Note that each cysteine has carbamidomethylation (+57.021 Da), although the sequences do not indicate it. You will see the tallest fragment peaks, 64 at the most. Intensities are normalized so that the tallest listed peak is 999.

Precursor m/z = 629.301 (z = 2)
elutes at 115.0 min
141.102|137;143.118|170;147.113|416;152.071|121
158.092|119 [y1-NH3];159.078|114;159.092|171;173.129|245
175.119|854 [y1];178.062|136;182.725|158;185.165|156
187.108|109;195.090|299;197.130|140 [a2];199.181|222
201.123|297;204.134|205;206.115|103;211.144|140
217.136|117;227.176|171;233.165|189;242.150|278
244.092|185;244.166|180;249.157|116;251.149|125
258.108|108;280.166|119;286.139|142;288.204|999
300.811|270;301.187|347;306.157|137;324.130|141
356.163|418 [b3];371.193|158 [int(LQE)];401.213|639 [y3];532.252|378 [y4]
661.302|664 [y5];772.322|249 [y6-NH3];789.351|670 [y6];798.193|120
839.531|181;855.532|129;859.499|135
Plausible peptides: {"(pyro)-QLMLQEMPER": "99%"}
Mods: cyclisation to pyroglutamate on the N-terminus; Calculated monoisotopic mass: 1256.5893 Da; Observed mass: 1256.587 Da

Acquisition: The sample derives from Rattus norvegicus. Experimental condition: strain: Sprague-Dawley; material: liver; treatment: disulfiram; dose: 100 mg/kg body weight; medium: standard diet; time: 12 weeks. Protease for the digest: trypsin. The spectra come from Q Exactive, and fragmentation was by HCD.